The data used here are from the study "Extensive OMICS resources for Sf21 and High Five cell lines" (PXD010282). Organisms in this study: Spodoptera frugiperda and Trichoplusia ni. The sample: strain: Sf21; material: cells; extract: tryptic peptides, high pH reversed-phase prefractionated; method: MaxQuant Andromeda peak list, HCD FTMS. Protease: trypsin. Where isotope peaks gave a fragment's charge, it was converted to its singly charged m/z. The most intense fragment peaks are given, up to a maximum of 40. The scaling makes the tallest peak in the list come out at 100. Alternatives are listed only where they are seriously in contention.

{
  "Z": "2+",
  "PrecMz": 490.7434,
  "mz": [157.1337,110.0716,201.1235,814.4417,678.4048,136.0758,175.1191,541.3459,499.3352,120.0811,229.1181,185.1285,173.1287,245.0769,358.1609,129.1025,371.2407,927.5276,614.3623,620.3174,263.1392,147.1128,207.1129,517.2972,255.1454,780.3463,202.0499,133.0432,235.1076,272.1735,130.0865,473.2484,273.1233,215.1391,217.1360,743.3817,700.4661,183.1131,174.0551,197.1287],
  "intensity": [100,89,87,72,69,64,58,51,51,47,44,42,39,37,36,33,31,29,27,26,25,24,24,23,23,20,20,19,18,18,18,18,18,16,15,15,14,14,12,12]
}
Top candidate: DLMIEMTK
Confidence: probable, 90%
Also possible: none in contention
Elemental formula: C41H73N9O14S2 | Theoretical neutral mass: 979.4718 Da | Error: +0.4 ppm | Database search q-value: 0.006 | Residues whose order the peaks leave open: D1-L2, M3-I4, E5-T7
Annotated peaks: 201.1235 [a2], 229.1181 [b2], 129.1025 [y1-H2O], 147.1128 [y1], 130.0865 [y1-NH3], 473.2484 [b4]